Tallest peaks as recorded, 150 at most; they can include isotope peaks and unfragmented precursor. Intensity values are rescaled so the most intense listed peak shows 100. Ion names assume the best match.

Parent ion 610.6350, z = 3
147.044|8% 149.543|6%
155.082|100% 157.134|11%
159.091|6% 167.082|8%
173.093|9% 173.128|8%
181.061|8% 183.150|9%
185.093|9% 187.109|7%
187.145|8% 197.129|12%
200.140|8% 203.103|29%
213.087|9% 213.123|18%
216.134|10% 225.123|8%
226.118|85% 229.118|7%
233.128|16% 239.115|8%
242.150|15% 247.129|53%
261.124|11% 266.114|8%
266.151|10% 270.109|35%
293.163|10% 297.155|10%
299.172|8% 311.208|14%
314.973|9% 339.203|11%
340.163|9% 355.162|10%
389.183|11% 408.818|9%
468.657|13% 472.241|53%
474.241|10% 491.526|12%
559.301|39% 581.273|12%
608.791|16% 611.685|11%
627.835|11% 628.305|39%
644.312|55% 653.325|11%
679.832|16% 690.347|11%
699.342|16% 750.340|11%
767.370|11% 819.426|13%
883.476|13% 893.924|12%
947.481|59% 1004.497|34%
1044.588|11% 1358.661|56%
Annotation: 226.118 (int APG), 947.481 (b8), 1358.661 (b13), 644.312 (b12++), 247.129 (y2), 472.241 (y5), 559.301 (b5), 270.109 (int GPD), 1004.497 (b9), 608.791 (b11++), 679.832 (b13++), 242.150 (int GAL), 883.476 (b8-CH4SO), 819.426 (b7), 339.203 (int PGAL), 389.183 (int PYQ), 157.134 (a2), 355.162 (int PDAA), 474.241 (b8++), 297.155 (int AAPG), 229.118 (y2-H2O)
Candidates:
#1 IARM[Oxidation]APYQGPDAAPGALD (0.90)
Modifications: oxidation on M4
Theoretical neutral mass: 1828.8778 Da
Protein: Alpha-actinin-4 (Actn4, P57780)
Species: Mus musculus
Observed mass: 1828.883 Da

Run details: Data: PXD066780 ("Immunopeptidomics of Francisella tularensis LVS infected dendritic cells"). Digestion: none; peptides measured without protease treatment. The experiment used Q Exactive as its mass spectrometer.